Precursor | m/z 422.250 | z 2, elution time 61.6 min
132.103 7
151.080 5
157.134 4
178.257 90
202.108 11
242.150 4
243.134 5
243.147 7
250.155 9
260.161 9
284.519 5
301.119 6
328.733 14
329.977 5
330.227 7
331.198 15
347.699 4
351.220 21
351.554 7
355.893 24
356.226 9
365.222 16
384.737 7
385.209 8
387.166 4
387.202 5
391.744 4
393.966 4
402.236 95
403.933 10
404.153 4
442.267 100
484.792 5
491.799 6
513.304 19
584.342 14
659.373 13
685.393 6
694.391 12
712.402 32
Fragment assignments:
m/z 132.103: y1 +L
m/z 260.161: y2 +Q
m/z 331.198: y3 +A
m/z 402.236: y4 +A
m/z 659.373: y7 +SGI
m/z 442.267: b5
m/z 513.304: b6 +A
m/z 584.342: b7 +A
m/z 712.402: b8 +Q
m/z 242.150: y2-H2O
m/z 243.134: y2-NH3
m/z 385.209: y4-NH3
m/z 694.391: b8-H2O
m/z 157.134: a2
Suggested sequence: ALSGIAAQL
P(correct): 85%
Other contenders: GGTLLAAQI, 10%
More than one peptide fits the precursor and some of the fragments.
Modified residues: none; Chemical formula: C37H66N10O12; Intensity explained: 53%; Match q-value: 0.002; Precursor neutral mass: 842.485 Da; Stretches of unproven order: A1-L2, S3-I5

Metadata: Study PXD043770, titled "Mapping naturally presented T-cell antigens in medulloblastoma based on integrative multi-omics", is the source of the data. organism=Homo sapiens. The analysis was done without digesting the sample with a protease. Note that the data were acquired on Orbitrap Fusion Lumos with CID fragmentation.